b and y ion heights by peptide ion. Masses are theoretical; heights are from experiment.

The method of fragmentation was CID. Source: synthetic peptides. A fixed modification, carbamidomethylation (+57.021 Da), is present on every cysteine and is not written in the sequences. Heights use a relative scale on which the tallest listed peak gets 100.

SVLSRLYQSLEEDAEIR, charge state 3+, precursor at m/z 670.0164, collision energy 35
209.126 1 "y3²⁺"
288.203 9 "y2"
300.192 1 "b3"
302.158 1 "y5²⁺"
387.224 1 "b4"
410.240 1 "b7²⁺"
417.246 14 "y3"
431.201 4 "y7²⁺"
474.269 6 "b8²⁺"
488.283 16 "y4"
517.785 9 "b9²⁺"
531.259 5 "y9²⁺"
543.325 1 "b5"
574.327 21 "b10²⁺"
595.288 6 "y10²⁺"
603.310 22 "y5"
638.848 44 "b11²⁺"
656.409 6 "b6"
703.370 17 "b12²⁺"
732.352 43 "y6"
733.362 17 "y12²⁺"
811.413 2 "y13²⁺"
819.472 7 "b7"
854.929 9 "y14²⁺"
861.395 100 "y7"
911.471 28 "y15²⁺"
947.531 9 "b8"
974.479 3 "y8"
1034.563 5 "b9"
1061.511 7 "y9"
1147.647 8 "b10"
1189.570 1 "y10"
1276.690 1 "b11"
1352.633 1 "y11"
1405.732 1 "b12"
1520.759 1 "b13"
1720.839 1 "b15"

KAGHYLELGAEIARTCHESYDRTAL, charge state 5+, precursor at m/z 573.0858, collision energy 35
186.433 1 "b5³⁺"
200.139 1 "b2"
203.139 1 "y2"
224.127 1 "b6³⁺"
257.161 2 "b3"
267.141 1 "b7³⁺"
279.145 7 "b5²⁺"
288.161 1 "y5²⁺"
304.187 1 "y3"
323.843 1 "b9³⁺"
335.687 34 "b6²⁺"
347.522 1 "b10³⁺"
364.509 1 "y9³⁺"
369.693 3 "y6²⁺"
390.536 1 "b11³⁺"
394.220 23 "b4"
400.208 25 "b7²⁺"
413.209 3 "y7²⁺"
428.231 1 "b12³⁺"
451.535 2 "y11³⁺"
456.751 25 "b8²⁺"
460.288 11 "y4"
477.730 13 "y8²⁺"
485.261 8 "b9²⁺"
503.569 10 "y12³⁺"
503.944 2 "b14³⁺"
520.780 9 "b10²⁺"
527.248 19 "y13³⁺"
537.626 5 "b15³⁺"
546.259 7 "y9²⁺"
557.283 23 "b5"
564.942 30 "y14³⁺"
575.315 1 "y5"
585.301 10 "b11²⁺"
626.275 5 "y10²⁺"
631.635 28 "y16³⁺"
636.656 17 "b17³⁺"
641.843 2 "b12²⁺"
670.367 7 "b6"
676.799 8 "y11²⁺"
677.362 4 "b13²⁺"
679.671 27 "b18³⁺"
688.337 100 "y18³⁺"
738.378 27 "y6"
754.849 3 "y12²⁺"
755.412 4 "b14²⁺"
769.046 19 "y20³⁺"
790.368 20 "y13²⁺"
799.410 9 "b7"
801.378 4 "b21³⁺"
823.401 13 "y21³⁺"
825.410 54 "y7"
846.910 8 "y14²⁺"
853.412 1 "b22³⁺"
869.087 3 "y22³⁺"
885.951 8 "b16²⁺"
910.773 1 "b24³⁺"
911.431 11 "y15²⁺"
911.773 11 "y24³⁺"
912.494 7 "b8"
946.950 2 "y16²⁺"
954.453 10 "y8"
954.481 10 "b17²⁺"
969.515 1 "b9"
975.460 23 "y17²⁺"
1032.002 3 "y18²⁺"
1040.552 1 "b10"
1091.512 1 "y9"
1096.524 1 "y19²⁺"
1153.066 1 "y20²⁺"
1169.595 1 "b11"
1234.597 1 "y21²⁺"
1251.542 1 "y10"
1352.590 1 "y11"
1353.716 1 "b13"

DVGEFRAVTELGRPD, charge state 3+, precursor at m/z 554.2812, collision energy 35
194.103 1 "y3²⁺"
215.103 8 "b2"
231.098 6 "y2"
272.124 1 "b3"
279.156 2 "y5²⁺"
343.677 2 "y6²⁺"
387.199 3 "y3"
388.190 2 "b7²⁺"
394.201 8 "y7²⁺"
401.167 3 "b4"
437.725 19 "b8²⁺"
444.220 45 "y4"
479.254 4 "y9²⁺"
488.248 12 "b9²⁺"
548.235 3 "b5"
557.304 1 "y5"
609.312 49 "b11²⁺"
630.838 14 "y11²⁺"
637.822 2 "b12²⁺"
686.347 7 "y6"
695.360 4 "y12²⁺"
704.336 1 "b6"
715.873 19 "b13²⁺"
723.870 100 "y13²⁺"
764.399 3 "b14²⁺"
773.405 1 "y14²⁺"
775.373 3 "b7"
787.394 15 "y7"
874.442 7 "b8"
886.463 1 "y8"
957.500 1 "y9"
975.489 2 "b9"
1104.532 4 "b10"

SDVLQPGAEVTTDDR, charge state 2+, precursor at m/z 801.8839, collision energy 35
290.146 1 "y2"
302.135 9 "b3"
405.173 1 "y3"
415.219 11 "b4"
418.193 1 "y7²⁺"
482.223 1 "y9²⁺"
506.221 1 "y4"
530.749 2 "y10²⁺"
543.277 20 "b5"
607.268 5 "y5"
640.330 1 "b6"
651.320 3 "y12²⁺"
697.352 1 "b7"
700.854 3 "y13²⁺"
706.337 3 "y6"
758.368 1 "y14²⁺"
768.389 3 "b8"
835.379 4 "y7"
897.431 2 "b9"
906.416 1 "y8"
963.438 2 "y9"
996.500 2 "b10"
1060.491 100 "y10"
1097.547 1 "b11"
1188.549 7 "y11"
1198.595 1 "b12"
1301.633 1 "y12"
1313.622 1 "b13"
1400.702 1 "y13"
1428.649 1 "b14"

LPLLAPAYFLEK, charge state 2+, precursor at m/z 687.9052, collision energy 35
211.144 6 "b2"
276.155 1 "y2"
324.228 20 "b3"
389.239 1 "y3"
434.234 2 "y7²⁺"
437.312 13 "b4"
469.753 3 "y8²⁺"
508.349 31 "b5"
526.295 1 "y9²⁺"
536.308 1 "y4"
582.837 5 "y10²⁺"
605.402 4 "b6"
631.363 40 "y11²⁺"
676.439 3 "b7"
699.371 2 "y5"
770.408 3 "y6"
839.503 2 "b8"
867.461 100 "y7"
938.498 61 "y8"
986.571 2 "b9"
1051.582 31 "y9"
1099.655 2 "b10"
1164.666 16 "y10"
1228.698 4 "b11"
1261.719 1 "y11"

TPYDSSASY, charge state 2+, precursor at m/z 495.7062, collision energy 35
182.081 46 "y1"
199.108 1 "b2"
269.113 42 "y2"
340.150 3 "y3"
362.171 1 "b3"
427.182 3 "y4"
514.214 1 "y5"
564.230 4 "b5"
629.241 1 "y6"
651.262 4 "b6"
722.299 54 "b7"
792.305 10 "y7"
809.331 100 "b8"

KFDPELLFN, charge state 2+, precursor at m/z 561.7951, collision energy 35
276.171 3 "b2"
280.129 23 "y2"
309.150 1 "b5²⁺"
365.692 1 "b6²⁺"
391.198 21 "b3"
393.213 12 "y3"
422.234 11 "b7²⁺"
488.250 1 "b4"
495.768 31 "b8²⁺"
506.297 4 "y4"
617.293 7 "b5"
635.340 1 "y5"
730.377 35 "b6"
732.393 11 "y6"
843.461 100 "b7"
847.420 2 "y7"
990.529 29 "b8"
994.488 1 "y8"

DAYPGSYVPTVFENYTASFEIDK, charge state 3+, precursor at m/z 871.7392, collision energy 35
326.171 1 "y5²⁺"
350.135 4 "b3"
369.687 1 "y6²⁺"
375.224 3 "y3"
405.206 2 "y7²⁺"
447.187 1 "b4"
504.209 5 "b5"
504.266 5 "y4"
537.261 2 "y9²⁺"
591.241 3 "b6"
594.283 1 "y10²⁺"
651.335 8 "y5"
658.804 3 "y11²⁺"
732.338 14 "y12²⁺"
738.367 17 "y6"
754.304 12 "b7"
781.872 8 "y13²⁺"
809.404 24 "y7"
832.396 7 "y14²⁺"
853.373 100 "b8"
910.452 18 "y8"
930.457 10 "y16²⁺"
950.425 5 "b9"
1011.988 20 "y17²⁺"
1051.473 3 "b10"
1073.515 4 "y9"
1084.015 6 "y19²⁺"
1150.542 17 "b11"
1187.558 10 "y10"
1214.073 2 "y21²⁺"
1249.592 1 "y22²⁺"
1297.610 3 "b12"
1316.600 6 "y11"
1463.669 2 "y12"
1540.695 3 "b14"

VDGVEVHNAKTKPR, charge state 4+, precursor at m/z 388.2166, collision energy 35
167.776 1 "y4³⁺"
175.119 1 "y1"
200.637 1 "y3²⁺"
215.103 1 "b2"
234.154 1 "y6³⁺"
251.161 1 "y4²⁺"
272.124 1 "b3"
272.168 1 "y7³⁺"
272.172 1 "y2"
315.208 1 "y5²⁺"
317.854 1 "y8³⁺"
350.517 1 "b10³⁺"
350.727 1 "y6²⁺"
350.877 5 "y9³⁺"
368.685 1 "b7²⁺"
371.193 1 "b4"
393.891 1 "y10³⁺"
400.267 1 "y3"
407.748 1 "y7²⁺"
426.898 3 "b12³⁺"
426.914 3 "y11³⁺"
445.921 9 "y12³⁺"
476.278 2 "y8²⁺"
484.264 100 "y13³⁺"
500.235 1 "b5"
501.314 1 "y4"
525.272 1 "b10²⁺"
525.812 2 "y9²⁺"
590.333 4 "y10²⁺"
599.304 1 "b6"
629.409 1 "y5"
639.844 1 "b12²⁺"
639.867 1 "y11²⁺"
668.378 1 "y12²⁺"
700.446 1 "y6"
736.362 1 "b7"
814.489 1 "y7"
921.442 1 "b9"

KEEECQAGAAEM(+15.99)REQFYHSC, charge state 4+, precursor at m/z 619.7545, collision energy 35
179.048 1 "y1"
202.073 1 "y3²⁺"
258.145 1 "b2"
266.081 1 "y2"
338.634 3 "b5²⁺"
357.139 3 "y5²⁺"
376.163 1 "y8³⁺"
387.187 2 "b3"
402.663 5 "b6²⁺"
403.139 4 "y3"
421.169 1 "y6²⁺"
425.174 1 "y9³⁺"
438.182 25 "b7²⁺"
466.693 5 "b8²⁺"
468.189 1 "y10³⁺"
485.690 1 "y7²⁺"
491.868 11 "y11³⁺"
502.211 14 "b9²⁺"
515.547 6 "y12³⁺"
516.230 6 "b4"
534.554 12 "y13³⁺"
537.730 11 "b10²⁺"
545.896 4 "b14³⁺"
558.233 10 "y14³⁺"
563.740 2 "y8²⁺"
566.203 3 "y4"
602.251 9 "b11²⁺"
637.258 10 "y9²⁺"
637.605 10 "b16³⁺"
654.263 3 "y16³⁺"
675.769 1 "b12²⁺"
676.261 5 "b5"
697.277 4 "y17³⁺"
701.779 29 "y10²⁺"
713.271 3 "y5"
737.298 47 "y11²⁺"
737.646 47 "b18³⁺"
740.291 1 "y18³⁺"
753.819 1 "b13²⁺"
766.656 1 "b19³⁺"
772.816 19 "y12²⁺"
783.305 1 "y19³⁺"
801.327 100 "y13²⁺"
804.319 11 "b6"
818.341 1 "b14²⁺"
836.846 29 "y14²⁺"
841.330 3 "y6"
875.356 8 "b7"
882.370 1 "b15²⁺"
900.875 3 "y15²⁺"
932.378 3 "b8"
970.372 1 "y7"
1003.415 2 "b9"
1037.436 1 "b17²⁺"
1045.412 1 "y17²⁺"
1074.452 1 "b10"
1126.474 1 "y8"
1174.454 1 "y19²⁺"
1203.495 1 "b11"

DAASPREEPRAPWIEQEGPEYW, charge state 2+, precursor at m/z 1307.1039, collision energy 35
368.160 1 "y2"
442.193 1 "b5"
590.789 1 "b11²⁺"
594.256 3 "y4"
598.294 5 "b6"
639.315 1 "b12²⁺"
651.277 3 "y5"
727.337 12 "b7"
732.355 1 "b13²⁺"
780.320 2 "y6"
830.891 3 "y13²⁺"
856.380 69 "b8"
879.418 1 "y14²⁺"
917.448 5 "b16²⁺"
943.939 1 "y15²⁺"
981.969 31 "b17²⁺"
1008.460 1 "y16²⁺"
1010.480 5 "b18²⁺"
1037.421 2 "y8"
1059.006 2 "b19²⁺"
1086.511 3 "y17²⁺"
1109.533 20 "b10"
1123.527 21 "b20²⁺"
1150.505 1 "y9"
1180.571 5 "b11"
1214.072 16 "y20²⁺"
1277.623 1 "b12"
1336.584 1 "y10"
1433.637 8 "y11"
1463.703 1 "b13"
1504.674 4 "y12"
1576.787 2 "b14"
1660.775 2 "y13"
1705.829 8 "b15"
1757.828 100 "y14"
1833.888 1 "b16"
1886.871 6 "y15"
1962.930 1 "b17"

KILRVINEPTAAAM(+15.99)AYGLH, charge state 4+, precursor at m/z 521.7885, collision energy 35
156.077 3 "y1"
171.129 1 "b4³⁺"
178.139 1 "b3²⁺"
204.151 1 "b5³⁺"
242.186 1 "b2"
245.126 2 "y4²⁺"
256.189 1 "b4²⁺"
269.161 1 "y2"
280.645 3 "y5²⁺"
305.724 1 "b5²⁺"
322.875 1 "b8³⁺"
326.182 18 "y3"
354.163 25 "y6²⁺"
355.226 2 "b9³⁺"
355.270 2 "b3"
362.266 1 "b6²⁺"
388.908 1 "b10³⁺"
389.681 25 "y7²⁺"
412.587 4 "b11³⁺"
419.287 1 "b7²⁺"
425.200 5 "y8²⁺"
436.266 24 "b12³⁺"
459.945 43 "b13³⁺"
483.808 3 "b8²⁺"
489.246 39 "y4"
511.242 5 "y10²⁺"
511.371 5 "b4"
532.636 33 "b15³⁺"
560.283 56 "y5"
582.859 4 "b10²⁺"
586.991 12 "b16³⁺"
605.998 5 "b17³⁺"
610.440 1 "b5"
618.377 25 "b11²⁺"
624.290 1 "y12²⁺"
643.692 2 "b18³⁺"
652.684 2 "y18³⁺"
653.896 91 "b12²⁺"
681.311 3 "y13²⁺"
689.414 100 "b13²⁺"
707.318 30 "y6"
723.524 1 "b6"
762.932 34 "b14²⁺"
778.355 7 "y7"
787.388 1 "y15²⁺"
798.451 26 "b15²⁺"
837.567 1 "b7"
849.392 2 "y8"
865.438 1 "y16²⁺"
908.493 3 "b17²⁺"
920.429 1 "y9"
966.609 1 "b8"
978.522 1 "y18²⁺"
1021.477 1 "y10"
1063.662 1 "b9"
1118.530 1 "y11"
1247.573 1 "y12"
1306.784 1 "b12"

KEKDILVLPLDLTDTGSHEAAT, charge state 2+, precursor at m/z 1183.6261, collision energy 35
386.240 1 "b3"
391.182 1 "y4"
501.267 2 "b4"
528.241 2 "y5"
609.268 1 "y12²⁺"
614.351 7 "b5"
615.273 2 "y6"
672.295 3 "y7"
689.421 1 "b12²⁺"
714.336 1 "y14²⁺"
727.435 14 "b6"
773.342 18 "y8"
826.503 47 "b7"
876.493 1 "b16²⁺"
876.954 1 "y17²⁺"
888.369 4 "y9"
933.496 1 "y18²⁺"
939.587 100 "b8"
988.539 5 "b18²⁺"
989.417 9 "y10"
1036.640 2 "b9"
1053.060 21 "b19²⁺"
1055.057 6 "y20²⁺"
1088.578 24 "b20²⁺"
1102.501 26 "y11"
1119.579 5 "y21²⁺"
1124.097 68 "b21²⁺"
1149.724 8 "b10"

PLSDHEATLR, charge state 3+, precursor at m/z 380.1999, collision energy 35
175.119 7 "y1"
195.129 1 "y3²⁺"
211.144 10 "b2"
230.648 1 "y4²⁺"
275.635 22 "b5²⁺"
288.203 3 "y2"
295.169 1 "y5²⁺"
298.176 1 "b3"
340.156 32 "b6²⁺"
363.698 21 "y6²⁺"
375.674 1 "b7²⁺"
389.251 13 "y3"
413.203 9 "b4"
421.212 4 "y7²⁺"
426.198 1 "b8²⁺"
460.288 37 "y4"
464.728 100 "y8²⁺"
482.740 1 "b9²⁺"
521.270 66 "y9²⁺"
550.262 9 "b5"
589.330 19 "y5"
679.305 1 "b6"
726.389 1 "y6"
750.342 1 "b7"
841.416 1 "y7"
851.389 1 "b8"
928.448 1 "y8"